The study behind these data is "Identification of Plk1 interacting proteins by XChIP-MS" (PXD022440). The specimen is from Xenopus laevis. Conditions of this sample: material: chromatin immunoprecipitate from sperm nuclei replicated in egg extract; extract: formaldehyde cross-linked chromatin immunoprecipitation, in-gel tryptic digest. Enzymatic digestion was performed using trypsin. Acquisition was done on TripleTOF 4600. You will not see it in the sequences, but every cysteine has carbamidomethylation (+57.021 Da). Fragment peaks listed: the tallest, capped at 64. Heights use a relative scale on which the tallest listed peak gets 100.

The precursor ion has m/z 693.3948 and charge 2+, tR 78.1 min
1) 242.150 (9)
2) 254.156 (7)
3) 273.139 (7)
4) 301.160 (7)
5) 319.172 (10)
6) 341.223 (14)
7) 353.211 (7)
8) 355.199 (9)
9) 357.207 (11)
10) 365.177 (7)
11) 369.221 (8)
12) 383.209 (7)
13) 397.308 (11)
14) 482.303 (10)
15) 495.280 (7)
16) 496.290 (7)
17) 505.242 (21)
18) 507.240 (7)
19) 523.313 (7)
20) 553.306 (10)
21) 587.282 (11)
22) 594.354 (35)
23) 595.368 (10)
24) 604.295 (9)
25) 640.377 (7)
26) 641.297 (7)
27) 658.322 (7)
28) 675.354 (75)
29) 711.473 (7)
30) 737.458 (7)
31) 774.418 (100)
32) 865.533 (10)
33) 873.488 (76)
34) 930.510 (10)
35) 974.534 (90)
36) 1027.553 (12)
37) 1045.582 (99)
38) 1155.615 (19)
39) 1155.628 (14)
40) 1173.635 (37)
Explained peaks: y3 at 319.17, y5 at 505.24, y7 at 675.35, y8 at 774.42, y9 at 873.49, y10 at 974.53, y11 at 1045.58, y12 at 1173.64, b3 at 341.22, y6-NH3 at 587.28, y7-NH3 at 658.32, y11-H2O at 1027.55, y12-H2O at 1155.62
Call: VLQATVVAVGEGSR
Estimated confidence: 99%
Error: +5.5 ppm
Protein match: 10 kDa heat shock protein, mitochondrial (hspe1.S, A0A974BV63)
Residues: 41-54
Species: Xenopus laevis
Measured neutral mass: 1384.775 Da
Stretches of unproven order: V1-L2, A8-V9, G10-E11, G12-R14